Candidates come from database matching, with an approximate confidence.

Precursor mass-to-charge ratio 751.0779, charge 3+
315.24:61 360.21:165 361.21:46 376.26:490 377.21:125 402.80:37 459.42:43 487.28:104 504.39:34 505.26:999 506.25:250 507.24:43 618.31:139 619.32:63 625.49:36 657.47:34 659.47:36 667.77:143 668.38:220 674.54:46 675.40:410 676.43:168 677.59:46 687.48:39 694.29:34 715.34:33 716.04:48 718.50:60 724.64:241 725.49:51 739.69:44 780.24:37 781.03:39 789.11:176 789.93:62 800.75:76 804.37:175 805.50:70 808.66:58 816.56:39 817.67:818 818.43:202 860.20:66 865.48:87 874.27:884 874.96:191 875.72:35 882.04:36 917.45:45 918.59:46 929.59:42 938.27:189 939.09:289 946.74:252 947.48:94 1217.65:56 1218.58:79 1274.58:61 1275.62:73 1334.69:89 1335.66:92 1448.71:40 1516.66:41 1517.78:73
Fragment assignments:
376.26: y1 +K(tmt)
505.26: y2 +E
618.31: y3 +L
675.40: y4 +G
804.37: y5 +E
402.80: y5^2
917.45: y6 +L
459.42: y6^2
718.50: y10^2
946.74: y15^2
360.21: b3 +VLF
715.34: b7
1334.69: b12
667.77: b12^2
724.64: b13^2 +L
789.11: b14^2 +E
817.67: b15^2 +G
874.27: b16^2 +L
487.28: y2-18
657.47: y4-18
929.59: b17-18^2
938.27: b17^2 or y15-17^2
361.21: b3 M+1
377.21: y1 M+1
506.25: y2 M+1
619.32: y3 M+1
676.43: y4 M+1
805.50: y5 M+1
1335.66: b12 M+1
Possible identities:
1. VLFPGNSTQYNILEGLEK(tmt) (prob. 0.99)
Mods: a TMT 6/10/11-plex tag on K18
Molecular formula: C100[13C]4H164N23[15N]O31
Error: +0.9 ppm
Bonds covered: 9 of 17
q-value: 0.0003
Species: Homo sapiens

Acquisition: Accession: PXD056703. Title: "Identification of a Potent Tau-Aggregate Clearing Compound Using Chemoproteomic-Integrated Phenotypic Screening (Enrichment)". The analysed material came from Homo sapiens. Sample details: strain: SH-SY5Y; material: cell lysate; extract: streptavidin enrichment of probe-labelled proteins. Proteins were subjected to digestion with trypsin. Fragmentation was carried out by CID, with Orbitrap Fusion Lumos as the instrument. Fragment masses are of low resolution, good to about 0.5 m/z.